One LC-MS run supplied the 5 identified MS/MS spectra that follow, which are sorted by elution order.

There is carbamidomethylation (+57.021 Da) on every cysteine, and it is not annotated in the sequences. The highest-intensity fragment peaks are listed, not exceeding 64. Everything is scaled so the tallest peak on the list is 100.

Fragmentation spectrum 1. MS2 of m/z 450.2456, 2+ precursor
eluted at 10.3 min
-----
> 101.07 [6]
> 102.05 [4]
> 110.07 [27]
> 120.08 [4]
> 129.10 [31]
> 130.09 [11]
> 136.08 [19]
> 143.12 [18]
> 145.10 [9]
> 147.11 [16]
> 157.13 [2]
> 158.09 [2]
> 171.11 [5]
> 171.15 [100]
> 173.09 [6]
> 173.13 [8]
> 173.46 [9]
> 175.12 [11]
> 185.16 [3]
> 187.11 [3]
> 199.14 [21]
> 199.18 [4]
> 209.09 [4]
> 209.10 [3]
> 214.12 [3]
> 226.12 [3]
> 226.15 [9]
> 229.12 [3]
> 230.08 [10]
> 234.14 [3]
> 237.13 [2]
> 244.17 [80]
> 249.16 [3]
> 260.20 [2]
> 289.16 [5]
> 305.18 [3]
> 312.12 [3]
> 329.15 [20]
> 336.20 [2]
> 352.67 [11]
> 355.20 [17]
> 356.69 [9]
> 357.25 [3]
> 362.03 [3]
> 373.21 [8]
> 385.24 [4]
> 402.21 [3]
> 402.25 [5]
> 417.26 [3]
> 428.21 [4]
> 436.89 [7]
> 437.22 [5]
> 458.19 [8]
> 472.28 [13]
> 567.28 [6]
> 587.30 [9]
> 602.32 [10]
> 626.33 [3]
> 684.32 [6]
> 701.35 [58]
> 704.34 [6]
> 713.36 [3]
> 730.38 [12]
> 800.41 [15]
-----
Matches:
- VVNDVEPK (confidence 99%)
Modified residues: none
Calculated monoisotopic mass: 898.4760 Da
Error: +0.7 ppm
Matched peaks:
-----
> 101.07 [6] "unassigned"
> 102.05 [4] "imm(E)"
> 110.07 [27] "unassigned"
> 120.08 [4] "unassigned"
> 129.10 [31] "y1-H2O"
> 130.09 [11] "y1-NH3"
> 136.08 [19] "unassigned"
> 143.12 [18] "unassigned"
> 145.10 [9] "unassigned"
> 147.11 [16] "y1"
> 157.13 [2] "unassigned"
> 158.09 [2] "unassigned"
> 171.11 [5] "unassigned"
> 171.15 [100] "a2"
> 173.09 [6] "unassigned"
> 173.13 [8] "unassigned"
> 173.46 [9] "unassigned"
> 175.12 [11] "unassigned"
> 185.16 [3] "unassigned"
> 187.11 [3] "unassigned"
> 199.14 [21] "b2"
> 199.18 [4] "unassigned"
> 209.09 [4] "unassigned"
> 209.10 [3] "unassigned"
> 214.12 [3] "internal VN"
> 226.12 [3] "unassigned"
> 226.15 [9] "y2-H2O"
> 229.12 [3] "internal VE"
> 230.08 [10] "internal ND"
> 234.14 [3] "unassigned"
> 237.13 [2] "unassigned"
> 244.17 [80] "y2"
> 249.16 [3] "unassigned"
> 260.20 [2] "unassigned"
> 289.16 [5] "unassigned"
> 305.18 [3] "unassigned"
> 312.12 [3] "unassigned"
> 329.15 [20] "internal VND"
> 336.20 [2] "unassigned"
> 352.67 [11] "unassigned"
> 355.20 [17] "y3-H2O"
> 356.69 [9] "unassigned"
> 357.25 [3] "unassigned"
> 362.03 [3] "unassigned"
> 373.21 [8] "y3"
> 385.24 [4] "unassigned"
> 402.21 [3] "unassigned"
> 402.25 [5] "unassigned"
> 417.26 [3] "unassigned"
> 428.21 [4] "b4"
> 436.89 [7] "unassigned"
> 437.22 [5] "unassigned"
> 458.19 [8] "internal NDVE"
> 472.28 [13] "y4"
> 567.28 [6] "unassigned"
> 587.30 [9] "y5"
> 602.32 [10] "unassigned"
> 626.33 [3] "unassigned"
> 684.32 [6] "y6-NH3"
> 701.35 [58] "y6"
> 704.34 [6] "unassigned"
> 713.36 [3] "unassigned"
> 730.38 [12] "unassigned"
> 800.41 [15] "y7"
-----

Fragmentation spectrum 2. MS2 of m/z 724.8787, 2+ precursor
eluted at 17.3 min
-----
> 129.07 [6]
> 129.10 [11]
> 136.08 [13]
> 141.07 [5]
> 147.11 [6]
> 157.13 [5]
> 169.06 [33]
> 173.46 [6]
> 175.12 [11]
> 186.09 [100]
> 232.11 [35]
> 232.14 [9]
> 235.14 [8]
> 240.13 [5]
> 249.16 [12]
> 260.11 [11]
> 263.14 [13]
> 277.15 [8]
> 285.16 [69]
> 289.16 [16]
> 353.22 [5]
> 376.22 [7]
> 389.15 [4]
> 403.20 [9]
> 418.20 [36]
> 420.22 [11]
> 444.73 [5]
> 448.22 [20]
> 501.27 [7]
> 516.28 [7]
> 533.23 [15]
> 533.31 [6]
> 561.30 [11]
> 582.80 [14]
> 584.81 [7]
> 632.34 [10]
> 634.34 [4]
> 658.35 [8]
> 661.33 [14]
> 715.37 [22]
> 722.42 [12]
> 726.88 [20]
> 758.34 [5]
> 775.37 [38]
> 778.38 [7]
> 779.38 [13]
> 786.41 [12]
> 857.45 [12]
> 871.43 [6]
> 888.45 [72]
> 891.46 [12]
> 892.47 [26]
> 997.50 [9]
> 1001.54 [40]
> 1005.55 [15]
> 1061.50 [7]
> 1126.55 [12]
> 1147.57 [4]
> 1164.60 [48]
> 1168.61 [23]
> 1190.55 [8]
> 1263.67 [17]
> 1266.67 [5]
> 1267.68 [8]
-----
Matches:
- GQVYILNKDEGGR (confidence 99%)
Modified residues: none
Calculated monoisotopic mass: 1447.7419 Da
Error: +0.6 ppm
Matched peaks:
-----
> 129.07 [6] "unassigned"
> 129.10 [11] "unassigned"
> 136.08 [13] "imm(Y)"
> 141.07 [5] "unassigned"
> 147.11 [6] "unassigned"
> 157.13 [5] "unassigned"
> 169.06 [33] "b2-NH3"
> 173.46 [6] "unassigned"
> 175.12 [11] "y1"
> 186.09 [100] "b2"
> 232.11 [35] "unassigned"
> 232.14 [9] "y2"
> 235.14 [8] "internal VY-CO"
> 240.13 [5] "unassigned"
> 249.16 [12] "internal YI-CO"
> 260.11 [11] "unassigned"
> 263.14 [13] "internal VY"
> 277.15 [8] "internal YI"
> 285.16 [69] "b3"
> 289.16 [16] "y3"
> 353.22 [5] "unassigned"
> 376.22 [7] "internal VYI"
> 389.15 [4] "unassigned"
> 403.20 [9] "unassigned"
> 418.20 [36] "y4"
> 420.22 [11] "a4"
> 444.73 [5] "y8++"
> 448.22 [20] "b4"
> 501.27 [7] "y9++"
> 516.28 [7] "b9++"
> 533.23 [15] "y5"
> 533.31 [6] "a5"
> 561.30 [11] "b5"
> 582.80 [14] "y10++"
> 584.81 [7] "unassigned"
> 632.34 [10] "y11++"
> 634.34 [4] "unassigned"
> 658.35 [8] "unassigned"
> 661.33 [14] "y6"
> 715.37 [22] "unassigned"
> 722.42 [12] "unassigned"
> 726.88 [20] "unassigned"
> 758.34 [5] "y7-NH3"
> 775.37 [38] "y7"
> 778.38 [7] "unassigned"
> 779.38 [13] "unassigned"
> 786.41 [12] "unassigned"
> 857.45 [12] "unassigned"
> 871.43 [6] "y8-NH3"
> 888.45 [72] "y8"
> 891.46 [12] "unassigned"
> 892.47 [26] "unassigned"
> 997.50 [9] "unassigned"
> 1001.54 [40] "y9"
> 1005.55 [15] "unassigned"
> 1061.50 [7] "unassigned"
> 1126.55 [12] "unassigned"
> 1147.57 [4] "y10-NH3"
> 1164.60 [48] "y10"
> 1168.61 [23] "unassigned"
> 1190.55 [8] "unassigned"
> 1263.67 [17] "y11"
> 1266.67 [5] "unassigned"
> 1267.68 [8] "unassigned"
-----
Apparently also in the isolation window: CVEGM[+15.9949]AAGPSLEGR, charge 2, m/z 725.33; its peaks: b2 260.11, b3 389.15, y6 658.35, y7 715.37, y8 786.41, y9 857.45, y11 1061.50, y12 1190.55

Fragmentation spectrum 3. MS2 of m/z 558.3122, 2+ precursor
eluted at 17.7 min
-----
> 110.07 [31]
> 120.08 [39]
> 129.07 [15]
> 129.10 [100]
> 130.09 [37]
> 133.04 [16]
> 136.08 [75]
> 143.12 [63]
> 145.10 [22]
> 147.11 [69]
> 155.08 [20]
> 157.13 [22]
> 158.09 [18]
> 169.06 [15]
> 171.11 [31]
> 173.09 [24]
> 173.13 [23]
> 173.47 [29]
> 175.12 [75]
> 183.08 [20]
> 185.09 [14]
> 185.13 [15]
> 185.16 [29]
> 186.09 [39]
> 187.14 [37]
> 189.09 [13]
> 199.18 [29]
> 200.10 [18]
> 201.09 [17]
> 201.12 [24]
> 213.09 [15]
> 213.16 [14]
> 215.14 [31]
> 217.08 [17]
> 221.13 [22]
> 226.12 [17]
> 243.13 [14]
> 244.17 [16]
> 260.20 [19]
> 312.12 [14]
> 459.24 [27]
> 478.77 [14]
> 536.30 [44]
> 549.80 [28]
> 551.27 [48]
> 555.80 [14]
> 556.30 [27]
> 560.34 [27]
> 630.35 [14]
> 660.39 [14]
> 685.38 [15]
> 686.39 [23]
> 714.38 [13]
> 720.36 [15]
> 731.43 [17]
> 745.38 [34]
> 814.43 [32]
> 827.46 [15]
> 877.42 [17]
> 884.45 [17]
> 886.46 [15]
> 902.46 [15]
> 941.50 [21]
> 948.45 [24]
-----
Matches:
- TLRDEVINR (confidence 99%)
Modified residues: none
Calculated monoisotopic mass: 1114.6095 Da
Error: +0.3 ppm
Matched peaks:
-----
> 110.07 [31] "unassigned"
> 120.08 [39] "unassigned"
> 129.07 [15] "unassigned"
> 129.10 [100] "unassigned"
> 130.09 [37] "unassigned"
> 133.04 [16] "unassigned"
> 136.08 [75] "unassigned"
> 143.12 [63] "unassigned"
> 145.10 [22] "unassigned"
> 147.11 [69] "unassigned"
> 155.08 [20] "unassigned"
> 157.13 [22] "unassigned"
> 158.09 [18] "y1-NH3"
> 169.06 [15] "unassigned"
> 171.11 [31] "unassigned"
> 173.09 [24] "unassigned"
> 173.13 [23] "unassigned"
> 173.47 [29] "unassigned"
> 175.12 [75] "y1"
> 183.08 [20] "unassigned"
> 185.09 [14] "unassigned"
> 185.13 [15] "unassigned"
> 185.16 [29] "unassigned"
> 186.09 [39] "unassigned"
> 187.14 [37] "a2"
> 189.09 [13] "unassigned"
> 199.18 [29] "unassigned"
> 200.10 [18] "unassigned"
> 201.09 [17] "unassigned"
> 201.12 [24] "unassigned"
> 213.09 [15] "unassigned"
> 213.16 [14] "unassigned"
> 215.14 [31] "b2"
> 217.08 [17] "unassigned"
> 221.13 [22] "unassigned"
> 226.12 [17] "unassigned"
> 243.13 [14] "unassigned"
> 244.17 [16] "unassigned"
> 260.20 [19] "unassigned"
> 312.12 [14] "unassigned"
> 459.24 [27] "unassigned"
> 478.77 [14] "unassigned"
> 536.30 [44] "unassigned"
> 549.80 [28] "precursor-NH3++"
> 551.27 [48] "unassigned"
> 555.80 [14] "unassigned"
> 556.30 [27] "unassigned"
> 560.34 [27] "unassigned"
> 630.35 [14] "y5"
> 660.39 [14] "unassigned"
> 685.38 [15] "unassigned"
> 686.39 [23] "unassigned"
> 714.38 [13] "b6"
> 720.36 [15] "unassigned"
> 731.43 [17] "unassigned"
> 745.38 [34] "y6"
> 814.43 [32] "unassigned"
> 827.46 [15] "b7"
> 877.42 [17] "unassigned"
> 884.45 [17] "y7-NH3"
> 886.46 [15] "unassigned"
> 902.46 [15] "unassigned"
> 941.50 [21] "b8"
> 948.45 [24] "unassigned"
-----

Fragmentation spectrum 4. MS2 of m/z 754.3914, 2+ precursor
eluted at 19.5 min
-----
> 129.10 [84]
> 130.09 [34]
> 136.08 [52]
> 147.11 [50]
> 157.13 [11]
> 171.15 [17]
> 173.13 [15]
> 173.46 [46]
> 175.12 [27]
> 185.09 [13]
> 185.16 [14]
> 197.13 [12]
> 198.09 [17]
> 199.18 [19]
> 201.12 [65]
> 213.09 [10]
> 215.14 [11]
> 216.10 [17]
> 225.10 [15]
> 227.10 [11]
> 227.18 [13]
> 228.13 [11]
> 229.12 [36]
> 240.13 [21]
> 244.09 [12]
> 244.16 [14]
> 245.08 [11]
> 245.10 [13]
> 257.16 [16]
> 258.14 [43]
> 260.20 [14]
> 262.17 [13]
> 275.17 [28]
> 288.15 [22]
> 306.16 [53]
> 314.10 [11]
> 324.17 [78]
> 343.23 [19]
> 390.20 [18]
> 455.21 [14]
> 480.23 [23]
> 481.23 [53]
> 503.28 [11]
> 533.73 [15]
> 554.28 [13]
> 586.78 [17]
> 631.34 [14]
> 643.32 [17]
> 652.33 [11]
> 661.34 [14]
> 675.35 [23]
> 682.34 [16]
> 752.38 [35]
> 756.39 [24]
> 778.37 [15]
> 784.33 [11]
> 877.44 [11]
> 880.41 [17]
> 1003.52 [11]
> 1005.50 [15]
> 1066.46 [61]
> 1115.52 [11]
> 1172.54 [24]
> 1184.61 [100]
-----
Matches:
- VSHPEEVVQLDQK (confidence 99%)
Modified residues: none
Calculated monoisotopic mass: 1506.7678 Da
Error: +0.3 ppm
Matched peaks:
-----
> 129.10 [84] "y1-H2O"
> 130.09 [34] "y1-NH3"
> 136.08 [52] "unassigned"
> 147.11 [50] "y1"
> 157.13 [11] "unassigned"
> 171.15 [17] "unassigned"
> 173.13 [15] "unassigned"
> 173.46 [46] "unassigned"
> 175.12 [27] "unassigned"
> 185.09 [13] "unassigned"
> 185.16 [14] "unassigned"
> 197.13 [12] "unassigned"
> 198.09 [17] "unassigned"
> 199.18 [19] "unassigned"
> 201.12 [65] "unassigned"
> 213.09 [10] "unassigned"
> 215.14 [11] "unassigned"
> 216.10 [17] "unassigned"
> 225.10 [15] "unassigned"
> 227.10 [11] "unassigned"
> 227.18 [13] "unassigned"
> 228.13 [11] "unassigned"
> 229.12 [36] "unassigned"
> 240.13 [21] "unassigned"
> 244.09 [12] "unassigned"
> 244.16 [14] "unassigned"
> 245.08 [11] "unassigned"
> 245.10 [13] "unassigned"
> 257.16 [16] "y2-H2O"
> 258.14 [43] "y2-NH3"
> 260.20 [14] "unassigned"
> 262.17 [13] "unassigned"
> 275.17 [28] "y2"
> 288.15 [22] "unassigned"
> 306.16 [53] "b3-H2O"
> 314.10 [11] "unassigned"
> 324.17 [78] "b3"
> 343.23 [19] "unassigned"
> 390.20 [18] "y3"
> 455.21 [14] "internal PEEV"
> 480.23 [23] "unassigned"
> 481.23 [53] "unassigned"
> 503.28 [11] "y4"
> 533.73 [15] "unassigned"
> 554.28 [13] "internal PEEVV"
> 586.78 [17] "unassigned"
> 631.34 [14] "y5"
> 643.32 [17] "unassigned"
> 652.33 [11] "y11-H2O++"
> 661.34 [14] "y11++"
> 675.35 [23] "unassigned"
> 682.34 [16] "internal PEEVVQ"
> 752.38 [35] "unassigned"
> 756.39 [24] "unassigned"
> 778.37 [15] "b7"
> 784.33 [11] "unassigned"
> 877.44 [11] "b8"
> 880.41 [17] "unassigned"
> 1003.52 [11] "unassigned"
> 1005.50 [15] "b9"
> 1066.46 [61] "unassigned"
> 1115.52 [11] "unassigned"
> 1172.54 [24] "unassigned"
> 1184.61 [100] "y10"
-----

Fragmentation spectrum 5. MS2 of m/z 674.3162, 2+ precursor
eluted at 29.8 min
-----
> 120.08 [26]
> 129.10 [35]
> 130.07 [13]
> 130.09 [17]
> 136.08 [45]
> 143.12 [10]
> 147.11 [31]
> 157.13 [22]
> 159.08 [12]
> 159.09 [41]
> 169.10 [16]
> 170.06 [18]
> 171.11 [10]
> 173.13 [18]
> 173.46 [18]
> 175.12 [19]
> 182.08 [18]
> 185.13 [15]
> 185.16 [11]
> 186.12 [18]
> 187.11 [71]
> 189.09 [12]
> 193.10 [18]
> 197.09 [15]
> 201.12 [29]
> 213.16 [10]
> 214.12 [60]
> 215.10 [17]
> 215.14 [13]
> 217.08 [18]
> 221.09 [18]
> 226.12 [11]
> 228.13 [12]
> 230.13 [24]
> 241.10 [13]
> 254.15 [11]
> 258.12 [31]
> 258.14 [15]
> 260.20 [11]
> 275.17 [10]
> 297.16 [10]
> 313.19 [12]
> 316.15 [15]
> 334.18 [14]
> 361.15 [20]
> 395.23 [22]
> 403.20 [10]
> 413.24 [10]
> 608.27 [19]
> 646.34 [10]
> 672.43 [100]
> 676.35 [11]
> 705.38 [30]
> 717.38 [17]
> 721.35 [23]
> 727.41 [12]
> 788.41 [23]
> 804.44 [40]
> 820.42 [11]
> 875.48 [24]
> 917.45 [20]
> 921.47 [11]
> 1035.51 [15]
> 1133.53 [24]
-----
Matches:
- DVSEEAAEQIEK (confidence 99%)
Modified residues: none
Calculated monoisotopic mass: 1346.6202 Da
Error: -1.7 ppm
Matched peaks:
-----
> 120.08 [26] "unassigned"
> 129.10 [35] "y1-H2O"
> 130.07 [13] "unassigned"
> 130.09 [17] "y1-NH3"
> 136.08 [45] "unassigned"
> 143.12 [10] "unassigned"
> 147.11 [31] "y1"
> 157.13 [22] "unassigned"
> 159.08 [12] "unassigned"
> 159.09 [41] "unassigned"
> 169.10 [16] "unassigned"
> 170.06 [18] "unassigned"
> 171.11 [10] "unassigned"
> 173.13 [18] "unassigned"
> 173.46 [18] "unassigned"
> 175.12 [19] "unassigned"
> 182.08 [18] "unassigned"
> 185.13 [15] "unassigned"
> 185.16 [11] "unassigned"
> 186.12 [18] "unassigned"
> 187.11 [71] "a2"
> 189.09 [12] "unassigned"
> 193.10 [18] "unassigned"
> 197.09 [15] "b2-H2O"
> 201.12 [29] "unassigned"
> 213.16 [10] "unassigned"
> 214.12 [60] "unassigned"
> 215.10 [17] "b2"
> 215.14 [13] "unassigned"
> 217.08 [18] "unassigned"
> 221.09 [18] "unassigned"
> 226.12 [11] "unassigned"
> 228.13 [12] "unassigned"
> 230.13 [24] "unassigned"
> 241.10 [13] "unassigned"
> 254.15 [11] "unassigned"
> 258.12 [31] "unassigned"
> 258.14 [15] "y2-H2O"
> 260.20 [11] "unassigned"
> 275.17 [10] "unassigned"
> 297.16 [10] "unassigned"
> 313.19 [12] "unassigned"
> 316.15 [15] "unassigned"
> 334.18 [14] "unassigned"
> 361.15 [20] "unassigned"
> 395.23 [22] "unassigned"
> 403.20 [10] "unassigned"
> 413.24 [10] "unassigned"
> 608.27 [19] "unassigned"
> 646.34 [10] "y5"
> 672.43 [100] "unassigned"
> 676.35 [11] "unassigned"
> 705.38 [30] "unassigned"
> 717.38 [17] "y6"
> 721.35 [23] "unassigned"
> 727.41 [12] "unassigned"
> 788.41 [23] "y7"
> 804.44 [40] "unassigned"
> 820.42 [11] "unassigned"
> 875.48 [24] "unassigned"
> 917.45 [20] "y8"
> 921.47 [11] "unassigned"
> 1035.51 [15] "unassigned"
> 1133.53 [24] "y10"
-----
Apparently also in the isolation window: VNVNTVLAM[+15.9949]DQK, charge 2, m/z 674.35; its peaks: b2 214.12, y2 275.17, b3 313.19, y5 608.27, y6 721.35, y7 820.42, y8 921.47, y9 1035.51

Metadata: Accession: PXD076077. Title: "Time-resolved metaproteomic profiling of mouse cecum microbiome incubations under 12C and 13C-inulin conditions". Mouse cecal microbial communities were incubated anaerobically in diluted medium with inulin, either unlabeled or uniformly 13C-labeled, to trace substrate assimilation into proteins by proteomic stable isotope probing. Samples were taken over a 24-hour time course (0–24 h) with biological replicates and analysed by label-free metaproteomics. Digestion: trypsin. Mass spectrometer Orbitrap Fusion, fragmentation HCD.